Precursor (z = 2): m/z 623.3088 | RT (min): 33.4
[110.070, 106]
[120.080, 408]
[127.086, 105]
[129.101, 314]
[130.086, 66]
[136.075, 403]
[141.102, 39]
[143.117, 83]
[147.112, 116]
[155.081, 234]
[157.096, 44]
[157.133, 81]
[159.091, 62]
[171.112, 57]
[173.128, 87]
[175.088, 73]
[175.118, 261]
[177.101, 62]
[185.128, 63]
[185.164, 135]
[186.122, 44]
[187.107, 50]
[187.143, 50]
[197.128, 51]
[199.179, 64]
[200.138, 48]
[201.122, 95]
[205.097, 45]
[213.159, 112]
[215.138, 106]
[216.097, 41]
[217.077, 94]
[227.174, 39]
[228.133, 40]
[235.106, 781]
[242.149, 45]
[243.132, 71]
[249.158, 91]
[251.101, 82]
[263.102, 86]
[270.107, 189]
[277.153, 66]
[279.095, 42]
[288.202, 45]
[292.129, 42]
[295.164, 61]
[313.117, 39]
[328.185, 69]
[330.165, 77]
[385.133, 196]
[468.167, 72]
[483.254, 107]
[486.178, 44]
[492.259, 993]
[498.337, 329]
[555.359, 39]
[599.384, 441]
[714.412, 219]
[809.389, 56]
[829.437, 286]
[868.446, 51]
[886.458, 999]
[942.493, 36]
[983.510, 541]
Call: DFPGDDTPIIR - confident, 99%
Mods: none; Formula: C55H84N14O19; Precursor mass error: -0.5 ppm; Cleavages seen: 8 of 10; Residues whose order the peaks leave open: D1-F2, P8-I9
Labelled peaks: 120.080 imm F, 127.086 internal PG-CO, 155.081 internal PG, 175.118 y1, 199.179 internal II-CO, 227.174 internal II, 235.106 a2, 263.102 b2, 270.107 internal PGD, 288.202 y2, 385.133 internal PGDD, 483.254 y9-H2O++, 486.178 internal PGDDT, 492.259 y9++, 498.337 y4, 599.384 y5, 714.412 y6, 829.437 y7, 868.446 y8-H2O, 886.458 y8, 983.510 y9

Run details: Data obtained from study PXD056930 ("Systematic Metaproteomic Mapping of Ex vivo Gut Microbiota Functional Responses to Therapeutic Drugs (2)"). The sample: organism: human gut metagenome; material: feces (ex vivo cultured gut microbiota). Peptides were produced with trypsin as the protease. Precursors were fragmented using HCD; instrument: Orbitrap Exploris 480.